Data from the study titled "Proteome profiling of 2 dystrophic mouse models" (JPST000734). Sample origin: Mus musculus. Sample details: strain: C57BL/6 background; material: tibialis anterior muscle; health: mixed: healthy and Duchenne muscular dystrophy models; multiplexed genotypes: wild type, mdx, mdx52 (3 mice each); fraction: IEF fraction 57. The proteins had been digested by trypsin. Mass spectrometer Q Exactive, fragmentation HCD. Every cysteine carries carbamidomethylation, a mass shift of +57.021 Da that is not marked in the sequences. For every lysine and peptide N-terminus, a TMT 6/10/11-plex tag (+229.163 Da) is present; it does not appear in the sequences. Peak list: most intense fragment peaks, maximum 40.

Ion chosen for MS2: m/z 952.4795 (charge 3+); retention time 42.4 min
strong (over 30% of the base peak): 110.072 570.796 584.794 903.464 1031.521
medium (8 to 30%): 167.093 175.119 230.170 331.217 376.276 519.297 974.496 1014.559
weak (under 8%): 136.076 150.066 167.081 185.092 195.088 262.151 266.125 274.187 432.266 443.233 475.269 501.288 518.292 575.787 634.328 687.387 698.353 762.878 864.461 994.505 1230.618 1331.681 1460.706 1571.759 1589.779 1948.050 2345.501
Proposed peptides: {"TTSPATDAGHVQETSEPSLQALE(me)SR": 0.85, "something else": 0.15}
Modified residues: methylation on E23
Chemical formula: C116[13C]4H196N33[15N]O46
Precursor error: +0.7 ppm
Intensity explained: 82%
Cleavages seen: 15 of 24
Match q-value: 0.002
Protein match: Aminoacyl tRNA synthase complex-interacting multifunctional protein 2 (Aimp2, Q8R010)
Location: 34-58
Protein's organism: Mus musculus
Measured neutral mass: 2854.417 Da
Marked peaks: 110.072 Imm-H, 1031.521 b9, 903.464 b7, 584.794 b10 2+, 1014.559 y9, 230.170 cleaved tag, 519.297 b3, 167.093 int(GH-CO), 974.496 b8, 175.119 y1, 331.217 b1, 432.266 b2, 634.328 b11 2+, 687.387 b5, 518.292 y4, 185.092 int(SP), 195.088 int(GH), 1331.681 y12, 762.878 b13 2+, 501.288 b3-H2O, 262.151 y2, 167.081 int(SP-H2O), 1571.759 y14-NH3, 575.787 b10-H2O 2+, 698.353 b12 2+, 266.125 int(AGH)